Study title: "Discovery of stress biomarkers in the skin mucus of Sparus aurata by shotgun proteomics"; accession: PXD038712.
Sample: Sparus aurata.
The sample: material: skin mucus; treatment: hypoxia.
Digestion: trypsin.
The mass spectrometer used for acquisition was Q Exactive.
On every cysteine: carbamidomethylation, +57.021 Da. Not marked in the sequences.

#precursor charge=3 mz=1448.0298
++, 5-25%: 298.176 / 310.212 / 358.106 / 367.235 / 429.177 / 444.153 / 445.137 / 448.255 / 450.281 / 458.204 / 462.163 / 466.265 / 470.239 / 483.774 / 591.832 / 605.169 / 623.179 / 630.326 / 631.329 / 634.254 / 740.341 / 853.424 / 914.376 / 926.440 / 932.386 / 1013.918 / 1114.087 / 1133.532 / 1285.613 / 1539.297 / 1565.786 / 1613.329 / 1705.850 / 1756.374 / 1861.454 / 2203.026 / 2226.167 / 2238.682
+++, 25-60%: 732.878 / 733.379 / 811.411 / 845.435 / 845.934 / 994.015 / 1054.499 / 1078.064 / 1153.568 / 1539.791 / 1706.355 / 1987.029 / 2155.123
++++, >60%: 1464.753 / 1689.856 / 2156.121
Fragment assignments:
298.176 → internal PSL
310.212 → internal PIV
358.106 → b3-H2O
367.235 → internal PIVG
445.137 → b4-H2O
450.281 → y3
458.204 → internal SCPI
466.265 → internal PAPSL
470.239 → internal CPIV
605.169 → b5-H2O
623.179 → b5
732.878 → y12++
733.379 → y12++ iso1
811.411 → y6
845.435 → y14++
845.934 → y14++ iso1
914.376 → b8-H2O
926.440 → y7
932.386 → b8
994.015 → y17++
1054.499 → y8
1078.064 → y19++
1153.568 → y9
1464.753 → y12
1539.297 → y28++
1539.791 → y28++ iso1
1689.856 → y14
1705.850 → y31++
1706.355 → y31++ iso1
1987.029 → y17
2155.123 → y19
2156.121 → y19 iso1
2226.167 → y20
Candidate sequences:
#1 EMDSCPIVGEFPAQNDVNLAPAPSLPQPTLVQDMTEFKR (confidence 0.90)
Formula: C189H297N49O62S3
Theoretical neutral mass: 4341.0756 Da
Bond coverage: 13 of 38
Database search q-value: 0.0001
Organism: Sparus aurata
Residues whose order the peaks leave open: E1-C5, P6-V8, G9-F11, P12-L19, P21-A22, P23-L25, P26-Q27, P28-L30, M34-E36, F37-R39